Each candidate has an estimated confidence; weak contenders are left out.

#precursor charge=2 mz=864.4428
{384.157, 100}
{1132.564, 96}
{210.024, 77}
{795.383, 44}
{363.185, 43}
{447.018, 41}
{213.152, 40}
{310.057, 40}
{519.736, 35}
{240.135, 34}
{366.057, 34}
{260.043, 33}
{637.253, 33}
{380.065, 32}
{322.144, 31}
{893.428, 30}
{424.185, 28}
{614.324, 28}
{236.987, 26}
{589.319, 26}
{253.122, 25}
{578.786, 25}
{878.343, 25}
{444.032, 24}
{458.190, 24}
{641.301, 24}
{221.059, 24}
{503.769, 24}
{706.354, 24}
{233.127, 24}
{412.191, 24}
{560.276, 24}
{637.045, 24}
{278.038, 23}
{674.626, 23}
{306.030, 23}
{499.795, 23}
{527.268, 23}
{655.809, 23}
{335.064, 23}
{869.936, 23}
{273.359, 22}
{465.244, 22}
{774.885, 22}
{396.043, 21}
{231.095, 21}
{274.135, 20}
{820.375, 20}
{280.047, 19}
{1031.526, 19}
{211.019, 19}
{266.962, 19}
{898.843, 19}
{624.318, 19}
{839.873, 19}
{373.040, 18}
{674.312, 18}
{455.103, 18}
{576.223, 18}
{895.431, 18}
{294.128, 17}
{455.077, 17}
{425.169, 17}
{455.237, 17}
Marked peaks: 384.157 b3+ | 1132.564 y9+ | 614.324 y10-H2O++ | 560.276 y4+ | 1031.526 y8+
Suggested sequence: GYYVLTPNFLHEFK [90%]
Precursor error: -0.5 ppm | Matched intensity: 15% | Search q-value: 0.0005 | From protein: Phosphatidylinositol 4,5-bisphosphate-binding protein SLM1 (SLM1, P40485) | Position in protein: 488-501 | Taxon: Saccharomyces cerevisiae | Precursor neutral mass: 1726.871 Da | Order not fixed by the main ion series: G1-Y3, V4-L5, P7-L10, H11-K14

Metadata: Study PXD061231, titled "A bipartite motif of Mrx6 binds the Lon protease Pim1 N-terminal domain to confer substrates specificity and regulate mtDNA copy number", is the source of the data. The sample under study is from Saccharomyces cerevisiae. Conditions of this sample: material: mitochondria. Enzyme: trypsin. The mass spectrometer was impact II. Charge deconvolution was applied to those fragments whose charge was readable.